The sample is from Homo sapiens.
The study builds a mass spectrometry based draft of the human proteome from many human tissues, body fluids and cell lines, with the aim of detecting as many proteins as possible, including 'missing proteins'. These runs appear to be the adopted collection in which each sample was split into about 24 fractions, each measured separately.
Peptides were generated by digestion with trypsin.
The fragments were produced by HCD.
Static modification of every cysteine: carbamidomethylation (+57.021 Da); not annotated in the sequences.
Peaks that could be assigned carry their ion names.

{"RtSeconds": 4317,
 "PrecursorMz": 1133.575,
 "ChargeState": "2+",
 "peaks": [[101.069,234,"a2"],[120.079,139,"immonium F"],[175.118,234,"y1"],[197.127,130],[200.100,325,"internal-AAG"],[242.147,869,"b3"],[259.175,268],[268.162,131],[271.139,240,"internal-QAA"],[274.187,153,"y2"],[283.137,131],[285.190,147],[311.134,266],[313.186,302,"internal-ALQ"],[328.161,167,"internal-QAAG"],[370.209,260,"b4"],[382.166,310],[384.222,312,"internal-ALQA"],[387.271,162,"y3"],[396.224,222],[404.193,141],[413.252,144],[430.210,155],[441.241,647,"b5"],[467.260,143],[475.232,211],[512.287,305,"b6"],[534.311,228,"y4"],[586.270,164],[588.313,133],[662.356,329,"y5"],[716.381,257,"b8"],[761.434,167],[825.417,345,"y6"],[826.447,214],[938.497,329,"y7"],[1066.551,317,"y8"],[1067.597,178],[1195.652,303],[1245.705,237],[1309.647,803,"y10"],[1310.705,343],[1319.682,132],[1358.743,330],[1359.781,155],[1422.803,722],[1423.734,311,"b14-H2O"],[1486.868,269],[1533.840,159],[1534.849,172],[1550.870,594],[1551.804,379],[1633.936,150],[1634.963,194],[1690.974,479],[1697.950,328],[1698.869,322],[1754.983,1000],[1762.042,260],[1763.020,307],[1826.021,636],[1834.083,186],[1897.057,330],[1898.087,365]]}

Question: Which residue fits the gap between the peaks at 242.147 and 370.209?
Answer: The gap amounts to 128.062; the matching residue is glutamine (Q) at residue mass 128.059.

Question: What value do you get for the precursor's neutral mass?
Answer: Computed: 2265.135 Da. Method: (m/z − 1.00728) × 2.

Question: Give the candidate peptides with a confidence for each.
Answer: GALQAAGFQLNEQLYQM(ox)IVR [fairly high]

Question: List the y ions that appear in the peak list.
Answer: y1, y2, y3, y4, y5, y6, y7, y8 and y10.

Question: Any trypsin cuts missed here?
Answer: No missed sites.

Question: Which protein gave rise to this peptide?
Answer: Calpain small subunit 2 (CAPNS2, Q96L46), residues 176 to 195.

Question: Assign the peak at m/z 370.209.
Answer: The signal at m/z 370.209 corresponds to b4, namely the first 4 residues (GALQ), charge 1+.